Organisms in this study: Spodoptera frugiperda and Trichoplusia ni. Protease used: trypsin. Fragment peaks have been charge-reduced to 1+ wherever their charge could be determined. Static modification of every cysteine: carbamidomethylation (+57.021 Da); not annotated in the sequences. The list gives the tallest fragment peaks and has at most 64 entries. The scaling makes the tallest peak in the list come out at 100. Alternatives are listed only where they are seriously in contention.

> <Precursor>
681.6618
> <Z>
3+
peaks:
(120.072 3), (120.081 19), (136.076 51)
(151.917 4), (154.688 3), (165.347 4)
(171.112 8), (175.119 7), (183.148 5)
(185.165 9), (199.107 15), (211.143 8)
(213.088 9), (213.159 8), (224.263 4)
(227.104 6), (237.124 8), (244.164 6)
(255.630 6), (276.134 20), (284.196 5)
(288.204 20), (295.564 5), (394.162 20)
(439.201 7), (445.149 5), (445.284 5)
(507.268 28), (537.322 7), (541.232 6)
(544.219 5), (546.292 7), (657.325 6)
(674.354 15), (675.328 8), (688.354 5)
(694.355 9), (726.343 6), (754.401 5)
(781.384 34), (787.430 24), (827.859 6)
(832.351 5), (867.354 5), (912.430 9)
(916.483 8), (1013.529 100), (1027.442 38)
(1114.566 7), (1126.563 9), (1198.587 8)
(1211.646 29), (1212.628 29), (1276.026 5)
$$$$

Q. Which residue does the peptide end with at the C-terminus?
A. R = arginine.

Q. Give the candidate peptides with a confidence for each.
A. (ac)-STYFQYPTPELQEELR, confident

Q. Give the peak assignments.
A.
120.08,Imm-F
136.08,Imm-Y
171.11,internal PT-CO
175.12,y1
199.11,internal PT
213.09,b2-H2O
227.10,internal PE
276.13,internal FQ
288.20,y2
394.16,b3
439.20,internal YFQ
507.27,y8²⁺
541.23,b4
546.29,y4
657.33,y5-NH3
674.35,y5
787.43,y6
832.35,b6
916.48,y7
1013.53,y8
1114.57,y9
1211.65,y10